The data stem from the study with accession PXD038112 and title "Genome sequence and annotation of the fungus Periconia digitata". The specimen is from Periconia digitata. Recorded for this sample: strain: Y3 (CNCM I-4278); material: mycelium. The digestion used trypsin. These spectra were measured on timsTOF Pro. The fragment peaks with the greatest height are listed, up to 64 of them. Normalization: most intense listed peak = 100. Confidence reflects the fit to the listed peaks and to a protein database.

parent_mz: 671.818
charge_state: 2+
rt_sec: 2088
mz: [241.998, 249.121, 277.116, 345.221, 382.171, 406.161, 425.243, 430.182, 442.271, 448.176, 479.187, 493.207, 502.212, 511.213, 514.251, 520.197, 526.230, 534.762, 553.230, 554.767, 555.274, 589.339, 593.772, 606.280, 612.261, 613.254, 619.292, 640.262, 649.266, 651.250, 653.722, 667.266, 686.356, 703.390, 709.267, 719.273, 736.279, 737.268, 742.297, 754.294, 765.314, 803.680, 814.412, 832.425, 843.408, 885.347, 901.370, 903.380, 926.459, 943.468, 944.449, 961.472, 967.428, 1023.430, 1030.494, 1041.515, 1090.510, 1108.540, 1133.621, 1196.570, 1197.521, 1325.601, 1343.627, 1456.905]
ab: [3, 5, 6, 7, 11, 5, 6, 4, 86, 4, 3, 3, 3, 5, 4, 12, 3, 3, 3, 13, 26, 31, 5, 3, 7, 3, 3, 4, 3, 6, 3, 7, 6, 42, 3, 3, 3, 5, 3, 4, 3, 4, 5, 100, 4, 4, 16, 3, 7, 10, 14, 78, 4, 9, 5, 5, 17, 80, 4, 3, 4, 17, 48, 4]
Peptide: SFFEENFPGLR
Posterior probability: 0.99
Modified residues: none | Formula: C63H87N15O18 | Matched intensity: 72% | From protein: C2 domain-containing protein (PDIGIT_LOCUS14959, A0A9W4UUL3) | Location: 477-487 | Protein's organism: Periconia digitata | Precursor neutral mass: 1341.621 Da | Order not shown by the fragments: S1-F2, G9-R11
Peaks accounted for: {"y7": 832.425, "y4": 442.271, "y9": 1108.540, "y8": 961.472, "y6": 703.390, "y5": 589.339, "y9-18": 1090.510, "b7": 901.370, "y8-17": 944.449, "y9^2": 554.767, "int(FEEN)": 520.197, "b3": 382.171, "y8-18": 943.468, "y3": 345.221, "a5": 612.261, "int(FE)": 277.116, "y6-17": 686.356, "y4-17": 425.243, "b4": 511.213, "b6-17": 737.268, "y7-18": 814.412, "int(FE-28)": 249.121, "b6": 754.294, "b5": 640.262, "b6-18": 736.279, "y10-18^2": 619.292, "b4-18": 493.207}